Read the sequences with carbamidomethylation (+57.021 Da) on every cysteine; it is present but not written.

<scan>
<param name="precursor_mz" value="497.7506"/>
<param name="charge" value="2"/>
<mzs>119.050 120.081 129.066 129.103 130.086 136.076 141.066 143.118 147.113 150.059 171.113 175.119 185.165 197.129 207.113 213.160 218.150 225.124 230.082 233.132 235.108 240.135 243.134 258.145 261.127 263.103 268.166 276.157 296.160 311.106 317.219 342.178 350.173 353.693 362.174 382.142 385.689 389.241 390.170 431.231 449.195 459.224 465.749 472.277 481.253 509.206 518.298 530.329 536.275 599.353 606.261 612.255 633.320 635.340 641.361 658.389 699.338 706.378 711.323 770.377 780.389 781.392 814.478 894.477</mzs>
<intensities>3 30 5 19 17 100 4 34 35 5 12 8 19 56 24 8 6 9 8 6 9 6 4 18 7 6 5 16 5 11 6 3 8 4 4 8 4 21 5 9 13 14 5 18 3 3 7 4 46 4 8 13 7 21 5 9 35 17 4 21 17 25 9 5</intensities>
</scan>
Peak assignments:
- 129.103: y1-H2O
- 130.086: y1-NH3
- 136.076: imm Y
- 147.113: y1
- 197.129: a2
- 207.113: b2-H2O
- 225.124: b2
- 233.132: int(M[Oxidation]I-CO)
- 235.108: int(AY)
- 243.134: int(IE)
- 258.145: y2-H2O
- 261.127: int(M[Oxidation]I)
- 268.166: a3
- 276.157: y2
- 296.160: b3
- 311.106: int(YM[Oxidation])
- 350.173: y5++
- 353.693: y6-CH4SO++
- 382.142: int(AYM[Oxidation])
- 385.689: y6++
- 389.241: y3
- 390.170: int(M[Oxidation]IE)
- 431.231: a4
- 459.224: b4
- 465.749: precursor-CH4SO++
- 472.277: y4-CH4SO
- 536.275: y4
- 606.261: b5
- 635.340: y5-CH4SO
- 699.338: y5
- 706.378: y6-CH4SO
- 770.377: y6
Candidate: [Gln->pyro-Glu]-QLAYM[Oxidation]IEK (very high, 99%)
Elemental formula: C45H71N9O14S
Error: +2.5 ppm
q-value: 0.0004
Neutral mass: 993.487 Da

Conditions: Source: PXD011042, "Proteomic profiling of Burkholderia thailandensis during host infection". Species listed for the study: Homo sapiens and Burkholderia thailandensis. Conditions of this sample: extract: total lysate (input); fraction: gel band 10. The proteins underwent trypsin digestion. Analysis was carried out on Q Exactive.